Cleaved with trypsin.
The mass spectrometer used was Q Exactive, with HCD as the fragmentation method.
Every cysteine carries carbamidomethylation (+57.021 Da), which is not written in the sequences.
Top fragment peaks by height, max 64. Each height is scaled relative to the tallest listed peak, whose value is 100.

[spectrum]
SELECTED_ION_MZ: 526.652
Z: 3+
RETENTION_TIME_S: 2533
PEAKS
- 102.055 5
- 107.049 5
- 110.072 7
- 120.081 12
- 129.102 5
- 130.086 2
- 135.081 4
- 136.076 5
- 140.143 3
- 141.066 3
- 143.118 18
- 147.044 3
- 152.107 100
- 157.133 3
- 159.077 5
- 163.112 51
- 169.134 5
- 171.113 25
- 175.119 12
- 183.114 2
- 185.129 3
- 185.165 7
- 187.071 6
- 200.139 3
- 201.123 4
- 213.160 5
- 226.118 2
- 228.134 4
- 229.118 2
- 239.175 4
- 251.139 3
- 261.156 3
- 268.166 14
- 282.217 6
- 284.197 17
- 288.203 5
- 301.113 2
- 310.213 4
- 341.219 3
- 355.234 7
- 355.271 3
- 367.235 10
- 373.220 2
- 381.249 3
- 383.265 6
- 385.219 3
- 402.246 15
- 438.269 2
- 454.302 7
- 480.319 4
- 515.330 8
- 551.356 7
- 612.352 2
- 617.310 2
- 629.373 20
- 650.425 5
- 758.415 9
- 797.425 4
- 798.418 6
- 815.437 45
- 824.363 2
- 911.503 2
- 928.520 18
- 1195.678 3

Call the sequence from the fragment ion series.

For precursor m/z 526.652 and charge 3+: neutral mass 1576.934 Da.

The y series goes from the C-terminus, and its starting value is water plus a proton (19.018):
y1 175.119: +156.101 = R
y2 288.203: +113.084 = L/I
y3 402.246: +114.043 = N
y4 515.330: +113.084 = L/I
y5 629.373: +114.043 = N
y6 758.415: +129.042 = E
y7 815.437: +57.022 = G
y8 928.520: +113.083 = L/I
y ion 1195.678: +267.158 = an unread stretch
Gap between the last y ion and the whole peptide (MH+): 382.26 = an unread stretch

From a start of one proton (1.007), the b ions read from the N-terminal end:
b2 171.113: +170.106 = a gap consistent with A + V, or G + L/I
b3 284.197: +113.084 = L/I
b4 383.265: +99.068 = V
b5 454.302: +71.037 = A
b ion 650.425: +196.123 = a gap consistent with P + V

That gives (170.106 Da)LVA(196.123 Da)LGENLNLR; these steps do not settle the rest. I and L are not distinguished.

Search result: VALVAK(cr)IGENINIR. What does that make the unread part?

The gap of 170.106 is VA, calculated 170.106.
The gap of 196.123 is K(cr), calculated 196.121.
Whole peptide: calculated 1576.930 Da, measured 1576.934.

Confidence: confident, 99%
Identified fragments: 175.119 (y1), 288.203 (y2), 402.246 (y3), 515.330 (y4), 629.373 (y5), 758.415 (y6), 815.437 (y7), 928.520 (y8), 1195.678 (y10), 171.113 (b2), 284.197 (b3), 383.265 (b4), 454.302 (b5), 650.425 (b6), 385.219 (y3-NH3), 612.352 (y5-NH3), 797.425 (y7-H2O), 798.418 (y7-NH3), 911.503 (y8-NH3), 143.118 (a2), 355.271 (a4), 157.133 (internal AL-CO), 159.077 (internal GE-CO), 185.129 (internal AL), 185.165 (internal LV-CO), 187.071 (internal GE), 200.139 (internal NI-CO), 213.160 (internal LV), 228.134 (internal NI), 268.166 (internal AK(cr)), 282.217 (internal K(cr)I-CO), 301.113 (internal GEN), 310.213 (internal K(cr)I), 341.219 (internal INI), 355.234 (internal ALVA), 367.235 (internal VAK(cr)), 381.249 (internal AK(cr)I), 438.269 (internal AK(cr)IG), 480.319 (internal LVAK(cr)), 102.055 (imm E)